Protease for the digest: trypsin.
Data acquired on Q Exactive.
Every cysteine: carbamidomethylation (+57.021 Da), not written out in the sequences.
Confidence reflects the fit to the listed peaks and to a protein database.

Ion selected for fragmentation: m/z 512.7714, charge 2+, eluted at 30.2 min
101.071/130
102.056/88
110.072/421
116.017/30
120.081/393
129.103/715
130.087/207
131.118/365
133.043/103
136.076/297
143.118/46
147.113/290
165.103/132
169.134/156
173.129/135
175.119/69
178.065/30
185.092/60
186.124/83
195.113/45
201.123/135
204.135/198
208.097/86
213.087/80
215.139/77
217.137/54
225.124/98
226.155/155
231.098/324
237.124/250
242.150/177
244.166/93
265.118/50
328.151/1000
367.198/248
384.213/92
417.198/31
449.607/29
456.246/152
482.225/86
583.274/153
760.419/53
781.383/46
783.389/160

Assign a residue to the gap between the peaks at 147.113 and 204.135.
Here the gap is 57.022, a match for glycine (G) with its residue mass of 57.021.

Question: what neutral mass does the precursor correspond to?
1023.528 Da, obtained as 2 × (m/z − 1.00728).

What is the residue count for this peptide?
A total of 9 residues.

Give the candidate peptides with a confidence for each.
{"LQTVTDYGK": "99%"}

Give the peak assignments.
147.113 is y1 | 204.135 is y2 | 367.198 is y3 | 482.225 is y4 | 583.274 is y5 | 783.389 is y7 | 242.150 is b2 | 129.103 is y1-H2O | 130.087 is y1-NH3 | 186.124 is y2-H2O | 225.124 is b2-NH3 | 417.198 is internal TVTD | 101.071 is Q immonium | 136.076 is Y immonium